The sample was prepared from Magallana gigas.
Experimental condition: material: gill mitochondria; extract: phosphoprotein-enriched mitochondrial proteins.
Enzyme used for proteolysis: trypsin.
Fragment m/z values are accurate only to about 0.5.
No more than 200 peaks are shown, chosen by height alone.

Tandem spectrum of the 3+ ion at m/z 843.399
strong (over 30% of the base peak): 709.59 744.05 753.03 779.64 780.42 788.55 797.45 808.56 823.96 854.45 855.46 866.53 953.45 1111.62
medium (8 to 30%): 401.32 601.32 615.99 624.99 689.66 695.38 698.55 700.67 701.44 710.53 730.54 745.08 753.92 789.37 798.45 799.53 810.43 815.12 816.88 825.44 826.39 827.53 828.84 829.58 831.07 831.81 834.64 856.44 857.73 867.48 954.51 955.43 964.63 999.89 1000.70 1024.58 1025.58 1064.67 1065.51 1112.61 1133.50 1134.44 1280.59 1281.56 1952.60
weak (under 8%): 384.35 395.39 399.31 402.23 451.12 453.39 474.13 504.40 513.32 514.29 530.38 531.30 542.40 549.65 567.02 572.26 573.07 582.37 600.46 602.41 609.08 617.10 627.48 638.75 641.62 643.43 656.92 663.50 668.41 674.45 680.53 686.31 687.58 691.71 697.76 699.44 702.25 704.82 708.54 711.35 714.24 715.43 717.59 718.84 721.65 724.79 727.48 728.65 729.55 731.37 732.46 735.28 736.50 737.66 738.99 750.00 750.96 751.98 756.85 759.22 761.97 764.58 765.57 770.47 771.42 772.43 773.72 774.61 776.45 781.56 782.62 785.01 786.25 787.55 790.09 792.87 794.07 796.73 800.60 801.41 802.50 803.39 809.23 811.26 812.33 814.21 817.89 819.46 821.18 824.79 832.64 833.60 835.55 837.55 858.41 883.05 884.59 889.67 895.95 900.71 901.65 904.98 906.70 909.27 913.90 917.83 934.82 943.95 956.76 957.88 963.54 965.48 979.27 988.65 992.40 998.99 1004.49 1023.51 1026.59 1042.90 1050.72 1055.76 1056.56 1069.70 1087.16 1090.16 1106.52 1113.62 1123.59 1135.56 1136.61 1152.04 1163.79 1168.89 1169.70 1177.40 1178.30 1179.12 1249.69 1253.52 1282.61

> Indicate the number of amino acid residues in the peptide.
23 residues.

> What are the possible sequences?
1) AASTLREDC(+57.02)EFHSAVGPVAEPER [99%]

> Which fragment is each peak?
401.32: y3, 530.38: y4, 601.32: y5, 797.45: y7, 854.45: y8, 953.45: y9, 1024.58: y10, 1111.62: y11, 624.99: y12++, 698.55: y13++, 600.46: b6, 1004.49: b9, 1133.50: b10, 1280.59: b11, 709.59: b12++, 753.03: b13++, 788.55: b14++, 866.53: b16++, 964.63: b18++, 999.89: b19++, 1064.67: b20++, 615.99: y12-H2O++, 582.37: b6-H2O, 744.05: b13-H2O++, 828.84: b15-H2O++, 701.44: a7, 402.23: y3 iso1, 602.41: y5 iso1, 798.45: y7 iso1, 855.46: y8 iso1, 954.51: y9 iso1, 1025.58: y10 iso1, 1112.61: y11 iso1, 1134.44: b10 iso1, 1281.56: b11 iso1

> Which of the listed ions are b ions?
b6, b9, b10, b11, b12, b13, b14, b16, b18, b19 and b20.